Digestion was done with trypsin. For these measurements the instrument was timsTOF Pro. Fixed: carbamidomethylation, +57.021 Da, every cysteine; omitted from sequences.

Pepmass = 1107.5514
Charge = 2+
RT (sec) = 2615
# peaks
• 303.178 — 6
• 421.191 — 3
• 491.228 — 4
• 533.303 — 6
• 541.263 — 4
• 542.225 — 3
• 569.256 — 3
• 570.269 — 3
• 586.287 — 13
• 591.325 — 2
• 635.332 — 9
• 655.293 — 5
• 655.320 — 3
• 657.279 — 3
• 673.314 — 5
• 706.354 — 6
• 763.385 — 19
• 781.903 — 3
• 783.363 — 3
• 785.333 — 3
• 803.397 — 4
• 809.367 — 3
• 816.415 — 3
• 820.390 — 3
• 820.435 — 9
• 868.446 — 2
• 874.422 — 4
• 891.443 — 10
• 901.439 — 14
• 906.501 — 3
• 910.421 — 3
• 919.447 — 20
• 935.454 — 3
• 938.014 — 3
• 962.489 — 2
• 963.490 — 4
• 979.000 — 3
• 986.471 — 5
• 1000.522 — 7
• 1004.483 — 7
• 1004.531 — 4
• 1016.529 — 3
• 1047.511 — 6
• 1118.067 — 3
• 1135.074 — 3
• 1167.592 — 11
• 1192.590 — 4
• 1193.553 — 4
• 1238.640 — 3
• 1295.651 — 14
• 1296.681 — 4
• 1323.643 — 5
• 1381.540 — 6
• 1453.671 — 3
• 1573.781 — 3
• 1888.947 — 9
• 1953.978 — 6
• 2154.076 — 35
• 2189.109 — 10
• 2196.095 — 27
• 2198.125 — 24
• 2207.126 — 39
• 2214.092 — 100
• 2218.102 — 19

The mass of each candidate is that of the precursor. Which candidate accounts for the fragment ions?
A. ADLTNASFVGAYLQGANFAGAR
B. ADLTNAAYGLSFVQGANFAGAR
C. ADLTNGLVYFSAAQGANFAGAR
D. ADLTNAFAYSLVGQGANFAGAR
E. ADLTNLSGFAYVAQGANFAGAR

A, namely ADLTNASFVGAYLQGANFAGAR. Matched b and y ions stand at 15 for A, 8 for B, 7 for C, 7 for D and 9 for E.

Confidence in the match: 0.99
Fragment matches: y3 (303.178), y6 (635.332), y7 (706.354), y8 (763.385), y9 (891.443), y10 (1004.531), y11 (1167.592), y12 (1238.640), y13 (1295.651), b6 (586.287), b7 (673.314), b8 (820.390), b9 (919.447), b11 (1047.511), b13 (1323.643), y9-NH3 (874.422), b6-NH3 (569.256), b7-H2O (655.293), b9-H2O (901.439), b12-NH3 (1193.553), prec (2214.092)